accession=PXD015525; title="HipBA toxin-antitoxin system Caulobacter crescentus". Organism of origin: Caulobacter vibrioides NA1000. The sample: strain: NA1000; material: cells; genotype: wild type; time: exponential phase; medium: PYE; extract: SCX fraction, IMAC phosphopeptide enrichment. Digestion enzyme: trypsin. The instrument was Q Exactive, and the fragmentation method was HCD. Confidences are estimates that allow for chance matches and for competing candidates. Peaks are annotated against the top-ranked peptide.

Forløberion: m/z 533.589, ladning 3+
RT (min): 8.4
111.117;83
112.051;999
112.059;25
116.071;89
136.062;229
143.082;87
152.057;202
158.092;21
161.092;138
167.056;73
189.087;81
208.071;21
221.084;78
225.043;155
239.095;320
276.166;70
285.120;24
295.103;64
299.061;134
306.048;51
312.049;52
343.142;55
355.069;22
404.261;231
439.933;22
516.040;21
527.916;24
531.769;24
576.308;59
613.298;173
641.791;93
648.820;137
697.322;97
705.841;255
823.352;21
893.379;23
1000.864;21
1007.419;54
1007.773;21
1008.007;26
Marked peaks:
y3+ 404.261
y5+ 576.308
y9++ 531.769
y10++ 613.298
y11++ 648.820
y12++ 705.841
b2+ 189.087
y12-NH3++ 697.322
b3-H2O+ 285.120
a2+ 161.092
precursor-NH3+++ 527.916
Best candidate: STNAYNRTDGDTRK 90%
Elemental formula: C63H103N23O26; Share of listed intensity explained: 28%; Backbone bonds with an ion: 6 of 13; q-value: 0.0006; Protein: TonB-dependent receptor (CCNA_01859, A0A0H3C8C8); Location: 267-280; Organism: Caulobacter vibrioides; Precursor neutral mass: 1597.745 Da